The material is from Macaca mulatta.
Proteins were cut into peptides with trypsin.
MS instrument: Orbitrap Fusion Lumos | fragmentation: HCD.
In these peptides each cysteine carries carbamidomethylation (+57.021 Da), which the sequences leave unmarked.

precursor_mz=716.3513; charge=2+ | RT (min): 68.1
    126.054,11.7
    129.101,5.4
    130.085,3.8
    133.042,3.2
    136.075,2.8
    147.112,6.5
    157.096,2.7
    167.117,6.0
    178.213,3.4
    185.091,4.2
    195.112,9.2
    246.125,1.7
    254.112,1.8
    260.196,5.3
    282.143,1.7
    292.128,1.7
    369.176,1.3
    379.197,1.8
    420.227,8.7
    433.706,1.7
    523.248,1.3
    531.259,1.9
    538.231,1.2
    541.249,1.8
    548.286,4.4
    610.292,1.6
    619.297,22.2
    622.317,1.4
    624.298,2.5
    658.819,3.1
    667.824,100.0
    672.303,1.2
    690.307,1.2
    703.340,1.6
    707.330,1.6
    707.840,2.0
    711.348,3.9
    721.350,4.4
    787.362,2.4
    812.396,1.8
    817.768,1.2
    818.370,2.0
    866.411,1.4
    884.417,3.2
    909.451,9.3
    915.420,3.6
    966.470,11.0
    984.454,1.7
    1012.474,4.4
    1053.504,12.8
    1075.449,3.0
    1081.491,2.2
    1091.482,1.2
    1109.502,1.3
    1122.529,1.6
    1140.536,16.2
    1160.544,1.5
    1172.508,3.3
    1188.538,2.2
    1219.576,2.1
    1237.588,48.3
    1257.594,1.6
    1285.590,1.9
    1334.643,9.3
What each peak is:
mz,ion
147.112,y1 +K
260.196,y2 +L
420.227,y3 +C
548.286,y4 +Q
711.348,y5 +Y
812.396,y6 +T
909.451,y7 +P
966.470,y8 +G
1053.504,y9 +S
1140.536,y10 +S
1237.588,y11 +P
619.297,y11²⁺
1334.643,y12 +P
667.824,y12²⁺
195.112,b2 +PP
379.197,b4 +PS
523.248,b6 +SG
721.350,b8 +PT
884.417,b9 +Y
1012.474,b10 +Q
1172.508,b11 +C
1285.590,b12 +L
129.101,y1-H2O
130.085,y1-NH3
531.259,y4-NH3
1122.529,y10-H2O
1219.576,y11-H2O
610.292,y11-H2O²⁺
658.819,y12-H2O²⁺
703.340,b8-H2O
866.411,b9-H2O
167.117,a2
1257.594,a12
707.840,precursor-NH3²⁺
157.096,internal PS-CO
185.091,internal PS
282.143,internal PPS
292.128,internal YQ
369.176,internal PPSS
133.042,C(cam) immonium
136.075,Y immonium
Rank 1: PPPSSGPTYQCLK [near certain]
Modifications: only the fixed ones | Formula: C63H98N16O20S | Precursor error: +1.1 ppm | Share of listed intensity explained: 86% | Source protein: Plasminogen (PLG, P12545) | Order not shown by the fragments: none